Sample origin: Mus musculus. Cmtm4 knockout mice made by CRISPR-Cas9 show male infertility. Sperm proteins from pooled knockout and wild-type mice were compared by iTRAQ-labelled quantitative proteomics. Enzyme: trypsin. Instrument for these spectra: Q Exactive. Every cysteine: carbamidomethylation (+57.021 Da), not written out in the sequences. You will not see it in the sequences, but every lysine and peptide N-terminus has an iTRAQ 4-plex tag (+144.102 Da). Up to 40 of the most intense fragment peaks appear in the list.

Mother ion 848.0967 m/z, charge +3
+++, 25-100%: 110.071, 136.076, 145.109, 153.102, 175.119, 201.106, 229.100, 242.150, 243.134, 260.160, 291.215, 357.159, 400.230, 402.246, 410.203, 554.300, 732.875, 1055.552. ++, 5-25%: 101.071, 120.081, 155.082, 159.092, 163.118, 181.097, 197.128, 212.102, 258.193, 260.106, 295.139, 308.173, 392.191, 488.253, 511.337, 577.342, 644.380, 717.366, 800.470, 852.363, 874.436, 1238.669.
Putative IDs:
  MKPWFEVGEENSGWSAQK 60%
  something else 40%
Observed mass: 2541.268 Da
Annotated peaks: 101.071 is Imm-Q, 120.081 is Imm-F, 145.109 is intact tag, 159.092 is Imm-W, 291.215 is y1, 402.246 is y2-NH3, 554.300 is b6(2+), 577.342 is y4